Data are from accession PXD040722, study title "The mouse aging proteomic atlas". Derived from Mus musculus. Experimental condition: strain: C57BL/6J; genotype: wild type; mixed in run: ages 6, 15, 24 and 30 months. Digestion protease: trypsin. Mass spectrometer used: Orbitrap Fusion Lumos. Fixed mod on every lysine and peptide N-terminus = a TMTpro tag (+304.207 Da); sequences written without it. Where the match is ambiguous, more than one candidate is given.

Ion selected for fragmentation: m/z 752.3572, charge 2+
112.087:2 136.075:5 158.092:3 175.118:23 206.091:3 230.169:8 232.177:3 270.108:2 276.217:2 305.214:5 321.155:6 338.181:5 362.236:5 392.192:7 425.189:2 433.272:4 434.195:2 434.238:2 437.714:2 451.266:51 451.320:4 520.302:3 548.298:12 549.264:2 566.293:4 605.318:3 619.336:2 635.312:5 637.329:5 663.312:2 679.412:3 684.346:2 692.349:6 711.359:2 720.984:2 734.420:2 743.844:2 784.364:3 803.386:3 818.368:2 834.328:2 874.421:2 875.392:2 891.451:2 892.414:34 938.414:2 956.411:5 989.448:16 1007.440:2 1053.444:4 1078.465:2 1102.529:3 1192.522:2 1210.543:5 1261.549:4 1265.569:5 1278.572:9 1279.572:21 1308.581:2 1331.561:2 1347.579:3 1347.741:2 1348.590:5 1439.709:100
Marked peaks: 112.09 [imm. R-NH3], 136.08 [imm. Y], 158.09 [y1-NH3], 175.12 [y1], 305.21 [cleaved tag], 321.16 [y2-NH3], 338.18 [y2], 362.24 [b1], 433.27 [b2], 434.24 [y3-NH3], 451.27 [y3], 520.30 [a3], 548.30 [b3], 549.26 [y4-NH3], 566.29 [y4], 605.32 [b4], 637.33 [y5], 743.84 [p-NH3++], 784.36 [y6], 803.39 [b6-CH4SO], 874.42 [b7-CH4SO], 892.41 [y8-CH4SO], 938.41 [b7], 956.41 [y8], 989.45 [b8-CH4SO], 1007.44 [y9-CH4SO], 1053.44 [b8], 1102.53 [b9-CH4SO]
Suggested sequence: GADGDM(+15.99)ADLYR 99%
PTMs: oxidation on M6
Elemental formula: C56[13C]7H99N15[15N]2O23S
Monoisotopic mass: 1502.6996 Da
Error: +0.2 ppm
Matched intensity: 49%
Cleavages seen: 10 of 10
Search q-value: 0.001
Protein's organism: Mus musculus
Neutral mass: 1502.700 Da
Termini: one end was not made by the enzyme
Residues whose order the peaks leave open: none